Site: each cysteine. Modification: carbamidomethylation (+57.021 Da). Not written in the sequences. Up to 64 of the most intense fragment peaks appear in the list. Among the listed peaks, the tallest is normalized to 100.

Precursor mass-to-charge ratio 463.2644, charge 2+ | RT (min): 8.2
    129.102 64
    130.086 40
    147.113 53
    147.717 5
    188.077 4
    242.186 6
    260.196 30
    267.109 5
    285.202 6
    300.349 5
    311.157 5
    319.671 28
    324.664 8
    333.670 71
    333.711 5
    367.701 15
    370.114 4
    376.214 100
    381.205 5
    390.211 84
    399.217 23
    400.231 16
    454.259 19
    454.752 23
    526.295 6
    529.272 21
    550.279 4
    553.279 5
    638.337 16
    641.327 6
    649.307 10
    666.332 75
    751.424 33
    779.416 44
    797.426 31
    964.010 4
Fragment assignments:
  129.10 y1-H2O
  130.09 y1-NH3
  147.11 y1
  242.19 y2-H2O
  260.20 y2
  267.11 int. EH
  285.20 b2
  324.66 b5-H2O^2
  333.67 b5^2
  381.21 b6-H2O^2
  390.21 b6^2
  399.22 y6^2
  400.23 b3
  454.26 prec-H2O^2
  454.75 prec-NH3^2
  526.30 y4
  529.27 b4
  638.34 a5
  641.33 y5
  649.31 b5-NH3
  666.33 b5
  751.42 a6
  779.42 b6
  797.43 y6
Top candidate: KRDEHLK [very high, 99%]
Modified residues: none
Formula: C39H68N14O12
Mass error: +0.1 ppm
Taxon: Trichoplusia ni
Measured neutral mass: 924.514 Da
Stretches of unproven order: none

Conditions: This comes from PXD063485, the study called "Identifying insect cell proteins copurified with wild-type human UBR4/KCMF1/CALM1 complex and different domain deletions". The sample was sourced from Trichoplusia ni. Sample conditions: strain: High Five cells; material: purified recombinant human UBR4/KCMF1/CALM1 complex with copurified insect proteins; extract: HisTrap affinity and size-exclusion purification. Enzymatic digestion was performed using trypsin. Spectra were recorded on Orbitrap Exploris 480 using HCD fragmentation.